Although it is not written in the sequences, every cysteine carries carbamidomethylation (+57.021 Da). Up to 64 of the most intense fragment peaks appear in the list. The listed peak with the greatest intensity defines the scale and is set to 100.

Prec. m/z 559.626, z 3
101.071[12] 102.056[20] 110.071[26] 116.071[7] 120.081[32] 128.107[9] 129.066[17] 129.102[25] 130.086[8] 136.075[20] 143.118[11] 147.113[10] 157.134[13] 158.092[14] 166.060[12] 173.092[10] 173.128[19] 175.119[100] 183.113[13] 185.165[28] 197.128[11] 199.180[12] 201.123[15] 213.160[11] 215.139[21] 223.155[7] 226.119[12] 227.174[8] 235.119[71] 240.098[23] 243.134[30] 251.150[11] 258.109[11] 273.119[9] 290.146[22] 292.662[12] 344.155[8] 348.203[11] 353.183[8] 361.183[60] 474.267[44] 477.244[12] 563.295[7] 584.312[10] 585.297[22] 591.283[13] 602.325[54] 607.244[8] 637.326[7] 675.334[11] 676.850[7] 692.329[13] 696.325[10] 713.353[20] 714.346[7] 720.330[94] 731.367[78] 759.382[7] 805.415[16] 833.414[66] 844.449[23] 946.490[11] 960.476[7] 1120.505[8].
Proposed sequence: PHIEGGEIIEQLADR, probability 99%
PTMs: none
Chemical formula: C72H117N21O25
Cleavages seen: 12 of 14
Stretches of unproven order: P1-H2
Ions assigned: imm(Q) (101.071), imm(E) (102.056), imm(H) (110.071), y1-NH3 (158.092), y1 (175.119), internal II-CO (199.180), internal IE-CO (215.139), internal HI-CO (223.155), internal II (227.174), b2 (235.119), internal EQ-H2O (240.098), internal IE (243.134), internal HI (251.150), internal EQ (258.109), y2-NH3 (273.119), y2 (290.146), y5-H2O^2 (292.662), y3-NH3 (344.155), b3 (348.203), y3 (361.183), y4 (474.267), b4 (477.244), y10-H2O^2 (563.295), y5-H2O (584.312), y5-NH3 (585.297), b6 (591.283), y5 (602.325), y6-H2O (713.353), y6-NH3 (714.346), b7 (720.330), y6 (731.367), a8 (805.415), b8 (833.414), y7 (844.449), b9 (946.490)

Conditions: Enzyme used for proteolysis: trypsin. Instrument and fragmentation method: Q Exactive, HCD.